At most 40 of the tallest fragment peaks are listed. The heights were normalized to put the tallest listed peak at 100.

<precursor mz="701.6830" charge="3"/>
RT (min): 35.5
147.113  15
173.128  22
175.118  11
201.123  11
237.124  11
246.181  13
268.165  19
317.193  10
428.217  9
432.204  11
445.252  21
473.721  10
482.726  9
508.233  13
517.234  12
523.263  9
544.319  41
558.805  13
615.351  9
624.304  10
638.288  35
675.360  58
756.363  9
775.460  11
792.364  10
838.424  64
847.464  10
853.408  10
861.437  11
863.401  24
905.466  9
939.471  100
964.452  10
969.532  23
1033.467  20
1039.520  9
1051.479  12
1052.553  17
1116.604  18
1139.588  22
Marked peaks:
175.12  y1
317.19  y3
445.25  y4
544.32  y5
675.36  y6
838.42  y7
939.47  y8
1052.55  y9
1139.59  y10
201.12  b2
523.26  b5
638.29  b6
792.36  b8
863.40  b9
432.20  b9(2+)
964.45  b10
482.73  b10(2+)
1051.48  b11
473.72  b10-H2O(2+)
1033.47  b11-H2O
517.23  b11-H2O(2+)
624.30  b13-H2O(2+)
173.13  a2
Matches:
1) SIGHQDPGATSITYMVQAAR (99%)
Molecular formula: C89H143N27O30S
Error: +2.7 ppm
Bond coverage: 14 of 19
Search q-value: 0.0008
From protein: phosphoenolpyruvate--glycerone phosphotransferase (dhaL, E6MJW9)
Protein positions: 197-216
Organism: Pseudoramibacter alactolyticus

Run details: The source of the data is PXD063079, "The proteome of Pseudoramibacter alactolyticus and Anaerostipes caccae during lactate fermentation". Species listed for the study: Anaerostipes caccae and Pseudoramibacter alactolyticus. The sample: material: cells; time: mid-exponential phase. Proteins were digested with trypsin. MS2 spectra: HCD, acquired on Q Exactive.